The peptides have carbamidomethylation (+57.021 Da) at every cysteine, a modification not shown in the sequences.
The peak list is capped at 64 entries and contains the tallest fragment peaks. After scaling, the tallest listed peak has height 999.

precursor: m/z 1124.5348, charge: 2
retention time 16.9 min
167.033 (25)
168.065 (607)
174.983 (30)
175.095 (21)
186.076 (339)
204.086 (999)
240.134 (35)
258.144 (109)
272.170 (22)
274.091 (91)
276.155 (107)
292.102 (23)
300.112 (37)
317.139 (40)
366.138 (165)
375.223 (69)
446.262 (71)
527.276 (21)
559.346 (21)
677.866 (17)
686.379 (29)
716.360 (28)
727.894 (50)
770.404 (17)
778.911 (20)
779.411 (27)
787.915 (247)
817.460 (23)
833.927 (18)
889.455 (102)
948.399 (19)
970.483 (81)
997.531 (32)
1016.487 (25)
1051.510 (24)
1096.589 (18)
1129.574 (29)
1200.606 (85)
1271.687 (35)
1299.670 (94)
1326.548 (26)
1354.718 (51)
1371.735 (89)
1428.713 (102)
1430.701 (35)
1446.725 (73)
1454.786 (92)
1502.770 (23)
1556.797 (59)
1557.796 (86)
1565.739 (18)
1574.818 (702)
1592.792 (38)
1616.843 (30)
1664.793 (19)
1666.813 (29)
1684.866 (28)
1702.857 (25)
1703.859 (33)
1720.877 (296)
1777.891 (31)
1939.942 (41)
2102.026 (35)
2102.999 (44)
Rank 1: CRPINATLAVEK, glycosylated (about 876 Da of glycan, composition uncertain)
Chance of being right: 90%
Observed mass: 2247.055 Da
Marked peaks:
167.033 (25) [?]
168.065 (607) [HexNAc-2H2O oxonium]
174.983 (30) [?]
175.095 (21) [?]
186.076 (339) [HexNAc-H2O oxonium]
204.086 (999) [HexNAc oxonium]
240.134 (35) [?]
258.144 (109) [y2-H2O]
272.170 (22) [?]
274.091 (91) [?]
276.155 (107) [y2]
292.102 (23) [?]
300.112 (37) [b2-NH3]
317.139 (40) [b2]
366.138 (165) [HexHexNAc oxonium]
375.223 (69) [y3]
446.262 (71) [y4]
527.276 (21) [b4]
559.346 (21) [y5]
677.866 (17) [?]
686.379 (29) [Y0 2+]
716.360 (28) [?]
727.894 (50) [?]
770.404 (17) [?]
778.911 (20) [?]
779.411 (27) [?]
787.915 (247) [Y1 2+]
817.460 (23) [?]
833.927 (18) [?]
889.455 (102) [Y2 2+]
948.399 (19) [?]
970.483 (81) [Y3 2+]
997.531 (32) [b9]
1016.487 (25) [?]
1051.510 (24) [Y4 2+]
1096.589 (18) [b10]
1129.574 (29) [?]
1200.606 (85) [?]
1271.687 (35) [?]
1299.670 (94) [?]
1326.548 (26) [?]
1354.718 (51) [?]
1371.735 (89) [Y0]
1428.713 (102) [?]
1430.701 (35) [?]
1446.725 (73) [?]
1454.786 (92) [?]
1502.770 (23) [?]
1556.797 (59) [?]
1557.796 (86) [?]
1565.739 (18) [?]
1574.818 (702) [Y1]
1592.792 (38) [?]
1616.843 (30) [?]
1664.793 (19) [?]
1666.813 (29) [?]
1684.866 (28) [?]
1702.857 (25) [?]
1703.859 (33) [?]
1720.877 (296) [Y1+Fuc]
1777.891 (31) [Y2]
1939.942 (41) [Y3]
2102.026 (35) [Y4]
2102.999 (44) [?]

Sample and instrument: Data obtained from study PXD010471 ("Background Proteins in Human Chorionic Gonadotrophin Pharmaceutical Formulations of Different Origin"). Species of origin: Homo sapiens. enzyme=trypsin. Tandem mass spectra were obtained on Q Exactive by means of HCD fragmentation.